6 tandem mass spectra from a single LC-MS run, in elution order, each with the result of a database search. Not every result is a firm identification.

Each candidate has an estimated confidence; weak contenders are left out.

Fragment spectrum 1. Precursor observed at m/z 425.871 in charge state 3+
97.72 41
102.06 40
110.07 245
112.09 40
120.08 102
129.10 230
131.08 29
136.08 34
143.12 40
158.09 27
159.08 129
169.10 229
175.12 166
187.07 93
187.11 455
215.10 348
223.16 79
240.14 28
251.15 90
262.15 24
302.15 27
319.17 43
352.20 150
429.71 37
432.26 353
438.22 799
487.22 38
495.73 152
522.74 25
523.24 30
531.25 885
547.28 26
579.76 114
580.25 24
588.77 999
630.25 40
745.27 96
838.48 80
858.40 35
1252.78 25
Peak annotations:
y1 +R: 175.12
y2 +S: 262.15
y3 +G: 319.17
y4 +L: 432.26
y5 +D: 547.28
y6++ +R: 352.20
y8++ +GD: 438.22
y9++ +D: 495.73
y10++ +A: 531.25
y11++ +D: 588.77
b2 +VD: 215.10
y1-NH3: 158.09
y3-NH3: 302.15
y8-NH3++: 429.71
y9-NH3++: 487.22
y10-NH3++: 522.74
y11-H2O++: 579.76
y11-NH3++: 580.25
a2: 187.11
internal DA-CO: 159.08
internal DA: 187.07
imm(R-NH3): 112.09
Leading candidate: VDADGDRDLGSR
Match probability: 0.99

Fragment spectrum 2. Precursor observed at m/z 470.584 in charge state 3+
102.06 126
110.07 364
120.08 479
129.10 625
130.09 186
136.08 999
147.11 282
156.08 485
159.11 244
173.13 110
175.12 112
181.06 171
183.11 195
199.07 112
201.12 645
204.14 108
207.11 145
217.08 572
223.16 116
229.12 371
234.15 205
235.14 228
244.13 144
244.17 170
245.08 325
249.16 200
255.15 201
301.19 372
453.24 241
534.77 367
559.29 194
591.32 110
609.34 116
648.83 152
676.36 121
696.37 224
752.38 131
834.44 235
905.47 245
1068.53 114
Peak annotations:
y1 +K: 147.11
y2 +S: 234.15
y8: 834.44
y9 +A: 905.47
y9++: 453.24
y10 +Y: 1068.53
y10++: 534.77
y11++ +I: 591.32
y12++ +D: 648.83
b2 +LD: 229.12
y1-H2O: 129.10
y1-NH3: 130.09
a2: 201.12
imm(Y): 136.08
Leading candidate: LDIYAGDKSNVSK
Match probability: 0.99

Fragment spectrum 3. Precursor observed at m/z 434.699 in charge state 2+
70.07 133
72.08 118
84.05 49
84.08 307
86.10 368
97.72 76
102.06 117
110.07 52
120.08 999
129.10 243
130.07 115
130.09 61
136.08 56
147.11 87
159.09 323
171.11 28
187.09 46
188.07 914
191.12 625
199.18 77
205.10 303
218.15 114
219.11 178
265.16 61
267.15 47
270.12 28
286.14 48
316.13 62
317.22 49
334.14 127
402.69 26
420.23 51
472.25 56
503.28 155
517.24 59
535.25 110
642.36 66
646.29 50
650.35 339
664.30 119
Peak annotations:
y1 +W: 205.10
y2 +E: 334.14
b4: 420.23
b5 +D: 535.25
b6 +E: 664.30
y1-H2O: 187.09
y2-H2O: 316.13
b5-H2O: 517.24
b6-H2O: 646.29
imm(E-H2O): 84.05
imm(K-NH3): 84.08
imm(E): 102.06
imm(F): 120.08
imm(W): 159.09
Leading candidate: KGSFDEW
Match probability: 0.98

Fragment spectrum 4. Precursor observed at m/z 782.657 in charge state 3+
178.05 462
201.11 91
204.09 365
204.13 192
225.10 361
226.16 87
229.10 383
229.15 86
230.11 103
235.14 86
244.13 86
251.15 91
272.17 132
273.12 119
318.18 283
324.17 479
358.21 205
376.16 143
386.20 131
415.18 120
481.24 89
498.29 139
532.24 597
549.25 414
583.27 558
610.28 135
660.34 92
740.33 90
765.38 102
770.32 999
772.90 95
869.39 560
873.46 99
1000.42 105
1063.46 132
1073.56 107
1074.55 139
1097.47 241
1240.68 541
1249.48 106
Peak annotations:
y2 +GK: 204.13
y3 +N: 318.18
y4 +Y: 481.24
y5 +E: 610.28
y6 +C[Carbamidomethyl]: 770.32
y7 +V: 869.39
y8 +M: 1000.42
y9 +P: 1097.47
y9++: 549.25
b4: 273.12
b5 +I: 386.20
b14: 1249.48
a5: 358.21
Leading candidate: ASGGIDSC[Carbamidomethyl]QGDSGGPMVC[Carbamidomethyl]EYNGK
Match probability: 0.90

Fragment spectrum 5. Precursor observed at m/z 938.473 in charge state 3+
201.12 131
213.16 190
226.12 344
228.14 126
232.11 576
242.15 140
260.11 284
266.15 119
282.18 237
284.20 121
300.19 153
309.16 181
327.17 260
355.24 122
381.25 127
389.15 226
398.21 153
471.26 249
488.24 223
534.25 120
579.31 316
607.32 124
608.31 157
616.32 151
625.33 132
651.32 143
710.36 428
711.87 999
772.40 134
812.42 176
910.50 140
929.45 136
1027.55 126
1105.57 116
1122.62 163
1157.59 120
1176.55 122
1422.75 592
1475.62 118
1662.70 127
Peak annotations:
y10: 1157.59
y10++: 579.31
y13 +PPA: 1422.75
y13++: 711.87
b2 +C[Carbamidomethyl]V: 260.11
b3 +E: 389.15
a2: 232.11
internal AGI: 242.15
internal PPA: 266.15
internal GII: 284.20
internal AGII: 355.24
Leading candidate: C[Carbamidomethyl]VENEEYAGIIIPPAPPKPDFDVSR
Match probability: 0.60

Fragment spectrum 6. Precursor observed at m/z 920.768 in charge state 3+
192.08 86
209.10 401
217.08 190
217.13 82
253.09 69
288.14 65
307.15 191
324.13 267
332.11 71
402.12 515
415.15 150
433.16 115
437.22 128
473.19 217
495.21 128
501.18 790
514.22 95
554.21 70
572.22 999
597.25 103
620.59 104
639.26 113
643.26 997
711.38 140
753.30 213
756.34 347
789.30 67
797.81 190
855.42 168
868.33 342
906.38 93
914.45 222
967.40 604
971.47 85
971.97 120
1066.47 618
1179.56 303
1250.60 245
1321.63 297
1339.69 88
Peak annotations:
y6: 711.38
y12: 1339.69
y16++: 914.45
y17++ +N: 971.47
b2 +SE: 217.08
b3 +D: 332.11
b4 +T: 433.16
b4-H2O: 415.15
b5-H2O: 514.22
y17++ iso1: 971.97
Leading candidate: SEDTVTWNPEFDGEDTLLGQIEHK
Match probability: 0.90

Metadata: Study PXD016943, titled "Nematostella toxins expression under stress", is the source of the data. Sample source (organism): Nematostella vectensis. Recorded for this sample: material: whole polyps (3 females pooled); strain: North Carolina population; treatment: control (20 °C, normal conditions). The proteins were cleaved with trypsin. Acquisition: HCD on Q Exactive.